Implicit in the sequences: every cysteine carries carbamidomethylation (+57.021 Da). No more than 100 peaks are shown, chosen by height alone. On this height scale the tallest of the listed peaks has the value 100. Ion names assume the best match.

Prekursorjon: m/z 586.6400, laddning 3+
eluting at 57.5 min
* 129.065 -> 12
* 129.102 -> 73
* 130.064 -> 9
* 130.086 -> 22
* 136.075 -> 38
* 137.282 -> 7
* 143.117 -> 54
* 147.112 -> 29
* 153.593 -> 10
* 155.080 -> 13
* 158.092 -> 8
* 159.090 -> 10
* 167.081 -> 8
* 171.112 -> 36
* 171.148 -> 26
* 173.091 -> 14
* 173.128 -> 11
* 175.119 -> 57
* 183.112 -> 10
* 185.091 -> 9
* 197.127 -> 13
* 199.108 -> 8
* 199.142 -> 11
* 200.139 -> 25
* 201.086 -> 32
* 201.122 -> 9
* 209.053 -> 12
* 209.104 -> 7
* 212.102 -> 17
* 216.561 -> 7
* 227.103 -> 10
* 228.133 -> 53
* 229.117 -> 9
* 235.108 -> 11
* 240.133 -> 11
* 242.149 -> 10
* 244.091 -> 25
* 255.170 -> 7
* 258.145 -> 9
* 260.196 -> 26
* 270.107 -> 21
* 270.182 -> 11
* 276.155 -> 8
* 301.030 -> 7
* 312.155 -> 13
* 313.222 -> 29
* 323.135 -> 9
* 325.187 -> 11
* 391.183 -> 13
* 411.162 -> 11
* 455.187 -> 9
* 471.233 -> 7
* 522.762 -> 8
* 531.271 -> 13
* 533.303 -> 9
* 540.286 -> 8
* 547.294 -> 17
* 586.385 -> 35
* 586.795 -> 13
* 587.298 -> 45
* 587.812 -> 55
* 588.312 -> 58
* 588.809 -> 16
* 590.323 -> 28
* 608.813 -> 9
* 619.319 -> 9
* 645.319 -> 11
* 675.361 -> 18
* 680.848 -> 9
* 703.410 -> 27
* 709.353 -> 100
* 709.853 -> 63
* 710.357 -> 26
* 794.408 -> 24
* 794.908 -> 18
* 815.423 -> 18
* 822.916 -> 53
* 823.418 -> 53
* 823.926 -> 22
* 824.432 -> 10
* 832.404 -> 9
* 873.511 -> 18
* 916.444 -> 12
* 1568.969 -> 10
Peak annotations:
175.12: y1
547.29: y4
531.27: y9++
645.32: y11++
680.85: y12++
709.35: y13++
794.41: y15++
822.92: y16++
171.11: b2
228.13: b3
158.09: y1-NH3
916.44: y8-NH3
522.76: y9-NH3++
143.12: a2
200.14: a3
242.15: int(IGA)
244.09: int(GAD)
709.85: y13++ iso1
710.36: y13++ iso2
794.91: y15++ iso1
823.42: y16++ iso1
823.93: y16++ iso2
824.43: y16++ iso3
Putative peptide: LGGIGADIQTGLDESRR (99%)
PTMs: none
Calculated monoisotopic mass: 1756.9068 Da
Precursor error: -4.9 ppm
Bond coverage: 9 of 16
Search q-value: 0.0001
Protein match: Chromosome partition protein Smc (smc, A0A0K2G869)
Position in protein: 766-782
Taxon: Nitrospira moscoviensis
Measured neutral mass: 1756.898 Da
Order taken from the database: D7-I8, Q9-D13, E14-R16

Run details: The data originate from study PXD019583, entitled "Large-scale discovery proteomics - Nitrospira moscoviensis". Sample species: Nitrospira moscoviensis. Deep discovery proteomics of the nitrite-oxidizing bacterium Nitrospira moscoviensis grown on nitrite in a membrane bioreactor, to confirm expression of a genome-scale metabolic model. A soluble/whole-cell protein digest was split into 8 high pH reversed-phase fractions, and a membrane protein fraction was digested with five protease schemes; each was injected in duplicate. Sample conditions: run type: fraction series; strain: M-1; genome: NZ_CP011801.1; material: cells; medium: NOB mineral salts medium with nitrite; setting: membrane bioreactor, steady state; extract: soluble protein fraction, high pH reversed-phase fractionated; fraction: high pH fraction 4. Digest: trypsin. Spectra from Q Exactive.